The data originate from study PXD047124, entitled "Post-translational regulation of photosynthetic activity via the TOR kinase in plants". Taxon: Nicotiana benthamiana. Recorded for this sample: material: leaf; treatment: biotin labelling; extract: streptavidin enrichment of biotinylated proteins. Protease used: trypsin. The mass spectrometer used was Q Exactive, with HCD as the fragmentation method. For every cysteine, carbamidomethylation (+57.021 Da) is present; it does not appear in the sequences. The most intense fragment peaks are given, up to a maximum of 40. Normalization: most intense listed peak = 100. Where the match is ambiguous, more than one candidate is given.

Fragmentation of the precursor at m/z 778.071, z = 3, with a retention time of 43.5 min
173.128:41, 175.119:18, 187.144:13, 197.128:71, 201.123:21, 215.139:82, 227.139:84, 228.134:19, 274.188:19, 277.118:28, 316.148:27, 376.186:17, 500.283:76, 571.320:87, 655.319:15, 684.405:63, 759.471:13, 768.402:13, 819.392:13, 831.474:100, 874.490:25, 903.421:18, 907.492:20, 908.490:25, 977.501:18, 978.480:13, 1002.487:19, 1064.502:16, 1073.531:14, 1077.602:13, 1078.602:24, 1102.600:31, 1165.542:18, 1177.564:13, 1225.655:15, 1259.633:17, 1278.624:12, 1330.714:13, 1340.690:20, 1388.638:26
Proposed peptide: FEVAGPSSQVAADEIFLAPEVR (confidence 90%)
Mods: none
Formula: C105H162N26O34
Calculated monoisotopic mass: 2331.1747 Da
Share of listed intensity explained: 44%
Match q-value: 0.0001
Protein: non-specific serine/threonine protein kinase (LOC104213711, A0A1U7V988)
Precursor neutral mass: 2331.191 Da
Peak identities:
y1+: 175.119
y2+: 274.188
y4+: 500.283
y5+: 571.320
y6+: 684.405
y7+: 831.474
y12+: 1330.714
b2+: 277.118
b3+: 376.186
b9+: 903.421
b10+: 1002.487
b11+: 1073.531
b14+: 1388.638
int(QV): 228.134